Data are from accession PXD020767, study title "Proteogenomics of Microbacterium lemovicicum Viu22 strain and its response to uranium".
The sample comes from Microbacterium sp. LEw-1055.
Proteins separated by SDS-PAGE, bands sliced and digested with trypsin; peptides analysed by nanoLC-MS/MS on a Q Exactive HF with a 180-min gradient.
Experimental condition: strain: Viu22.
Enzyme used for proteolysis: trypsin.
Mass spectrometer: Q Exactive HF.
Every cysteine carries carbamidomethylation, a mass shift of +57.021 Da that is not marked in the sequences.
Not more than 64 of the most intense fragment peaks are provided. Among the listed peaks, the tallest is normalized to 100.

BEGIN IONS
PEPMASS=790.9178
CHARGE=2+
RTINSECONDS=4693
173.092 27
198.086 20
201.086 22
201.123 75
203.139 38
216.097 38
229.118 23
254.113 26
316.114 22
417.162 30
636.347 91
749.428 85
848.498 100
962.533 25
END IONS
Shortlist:
1) AAIATHALVNTAEDLA (0.90)
Precursor mass error: +0.3 ppm
Bonds covered: 5 of 15
Residues the ladder does not order: A1-A7, T11-D14, L15-A16
Peak assignments: 173.09: int. AT, 198.09: int. NT-18, 201.09: int. AE, 201.12: int. DL-28, 203.14: y2, 216.10: int. NT, 229.12: int. DL, 316.11: int. AED, 417.16: int. TAED, 636.35: b7, 749.43: b8, 848.50: b9, 962.53: b10